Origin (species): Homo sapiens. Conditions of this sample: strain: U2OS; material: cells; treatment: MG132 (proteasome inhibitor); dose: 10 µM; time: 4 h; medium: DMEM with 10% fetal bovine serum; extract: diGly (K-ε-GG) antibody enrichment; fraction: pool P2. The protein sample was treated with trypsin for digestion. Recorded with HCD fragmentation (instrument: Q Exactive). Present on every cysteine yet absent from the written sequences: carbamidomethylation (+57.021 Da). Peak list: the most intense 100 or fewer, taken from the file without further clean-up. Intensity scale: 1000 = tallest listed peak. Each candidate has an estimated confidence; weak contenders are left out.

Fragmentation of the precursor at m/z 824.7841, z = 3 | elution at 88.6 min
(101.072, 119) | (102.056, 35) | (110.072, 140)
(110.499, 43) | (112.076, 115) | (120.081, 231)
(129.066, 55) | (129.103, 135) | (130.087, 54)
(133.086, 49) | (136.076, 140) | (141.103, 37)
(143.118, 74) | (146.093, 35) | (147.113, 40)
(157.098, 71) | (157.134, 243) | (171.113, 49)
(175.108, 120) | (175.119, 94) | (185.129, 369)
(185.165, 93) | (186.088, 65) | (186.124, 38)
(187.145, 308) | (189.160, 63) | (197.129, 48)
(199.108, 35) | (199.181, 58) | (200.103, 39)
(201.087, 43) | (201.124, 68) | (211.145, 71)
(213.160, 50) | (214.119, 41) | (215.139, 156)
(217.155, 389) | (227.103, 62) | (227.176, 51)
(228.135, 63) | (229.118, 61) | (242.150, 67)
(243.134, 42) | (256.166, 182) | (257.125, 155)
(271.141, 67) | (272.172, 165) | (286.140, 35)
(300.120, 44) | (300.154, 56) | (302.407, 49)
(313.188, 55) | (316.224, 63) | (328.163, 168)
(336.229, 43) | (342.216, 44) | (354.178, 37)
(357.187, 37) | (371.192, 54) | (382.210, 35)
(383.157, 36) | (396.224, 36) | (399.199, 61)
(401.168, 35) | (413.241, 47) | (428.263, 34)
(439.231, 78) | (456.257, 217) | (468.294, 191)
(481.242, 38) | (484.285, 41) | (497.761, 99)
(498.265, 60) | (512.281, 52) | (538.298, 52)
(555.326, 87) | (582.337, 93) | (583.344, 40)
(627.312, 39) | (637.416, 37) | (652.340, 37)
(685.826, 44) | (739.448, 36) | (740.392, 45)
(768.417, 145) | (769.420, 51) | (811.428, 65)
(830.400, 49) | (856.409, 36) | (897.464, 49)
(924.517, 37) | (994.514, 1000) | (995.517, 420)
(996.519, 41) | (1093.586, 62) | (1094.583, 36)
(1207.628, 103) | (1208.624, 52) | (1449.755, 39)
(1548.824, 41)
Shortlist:
1) IAAGQAVEAIVK(gg)NVPEWNPVPR (99%)
Mods: a diglycine remnant of ubiquitin on K12 | Calculated mass: 2471.3285 Da | Error: +0.8 ppm | Intensity explained: 53% | Backbone bonds with an ion: 18 of 21 | Precursor neutral mass: 2471.330 Da | Order taken from the database: I1-A2, Q5-A6, V7-E8
Fragment assignments: 101.072: immonium Q, 102.056: immonium E, 157.134: a2, 175.119: y1, 185.129: b2, 186.124: y3(2+), 200.103: AAG internal, 256.166: b3, 257.125: AGQ internal, 272.172: y2, 300.154: AVE internal, 313.188: b4, 328.163: AAGQ internal, 371.192: AVEA internal, 413.241: VEAI internal, 456.257: VK(gg)N internal, 468.294: y4, 484.285: a6, 497.761: y8(2+), 498.265: y8(2+) iso1, 512.281: b6, 555.326: VK(gg)NV internal, 582.337: y5, 583.344: y5 iso1, 740.392: b8, 768.417: y6, 769.420: y6 iso1, 811.428: b9, 897.464: y7, 924.517: b10, 994.514: y8, 995.517: y8 iso1, 996.519: y8 iso2, 1093.586: y9, 1094.583: y9 iso1, 1207.628: y10, 1208.624: y10 iso1, 1449.755: y11, 1548.824: y12